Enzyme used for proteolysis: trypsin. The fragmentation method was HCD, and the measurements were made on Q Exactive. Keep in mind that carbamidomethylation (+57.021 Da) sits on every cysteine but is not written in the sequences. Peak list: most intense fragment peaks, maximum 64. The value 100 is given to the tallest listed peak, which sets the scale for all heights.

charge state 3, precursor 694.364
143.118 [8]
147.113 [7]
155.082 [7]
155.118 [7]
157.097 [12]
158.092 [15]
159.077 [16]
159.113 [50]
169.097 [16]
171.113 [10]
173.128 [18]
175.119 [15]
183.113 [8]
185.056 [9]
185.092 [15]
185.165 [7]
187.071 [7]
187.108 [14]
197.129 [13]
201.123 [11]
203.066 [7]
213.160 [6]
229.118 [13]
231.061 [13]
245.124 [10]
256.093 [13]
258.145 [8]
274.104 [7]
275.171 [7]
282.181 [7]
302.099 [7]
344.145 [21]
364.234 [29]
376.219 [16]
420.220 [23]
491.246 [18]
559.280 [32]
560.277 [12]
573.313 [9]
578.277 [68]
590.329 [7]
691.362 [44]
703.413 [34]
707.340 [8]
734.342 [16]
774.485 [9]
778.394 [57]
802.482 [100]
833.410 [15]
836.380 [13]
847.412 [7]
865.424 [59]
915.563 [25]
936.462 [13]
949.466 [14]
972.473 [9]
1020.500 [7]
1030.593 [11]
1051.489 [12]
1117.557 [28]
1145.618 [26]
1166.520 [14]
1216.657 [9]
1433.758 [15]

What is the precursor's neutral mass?
The neutral mass is 2080.070 Da, from (m/z − 1.00728) × 3.

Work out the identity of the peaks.
m/z 802.482: b7
m/z 578.277: y5
m/z 865.424: y8
m/z 778.394: y7
m/z 691.362: y6
m/z 703.413: b6
m/z 364.234: b3
m/z 1145.618: b10
m/z 915.563: b8
m/z 344.145: int IDD
m/z 491.246: y4
m/z 173.128: int SL-CO
m/z 376.219: y3
m/z 159.077: int AS
m/z 1166.520: y11
m/z 229.118: int ID
m/z 231.061: int DD
m/z 256.093: int DAS-H2O
m/z 936.462: y9
m/z 1051.489: y10
m/z 201.123: int SL
m/z 1030.593: b9
m/z 573.313: b10 2+
m/z 1216.657: b11
m/z 185.056: int SD-H2O
m/z 774.485: a7
m/z 258.145: y2-NH3
m/z 183.113: int SL-H2O
m/z 203.066: int SD
m/z 847.412: y8-H2O
m/z 187.071: int DA
m/z 147.113: y1
m/z 302.099: int DDA
m/z 274.104: int DAS
m/z 590.329: b5
m/z 275.171: y2
m/z 185.165: int LV-CO
m/z 213.160: int LV

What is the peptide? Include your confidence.
LLHPELVIDDASSLSDTQK (0.99)

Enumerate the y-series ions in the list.
y1, y2, y3, y4, y5, y6, y7, y8, y9, y10 and y11.

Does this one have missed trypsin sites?
None were missed.

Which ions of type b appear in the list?
b3, b5, b6, b7, b8, b9, b10 and b11.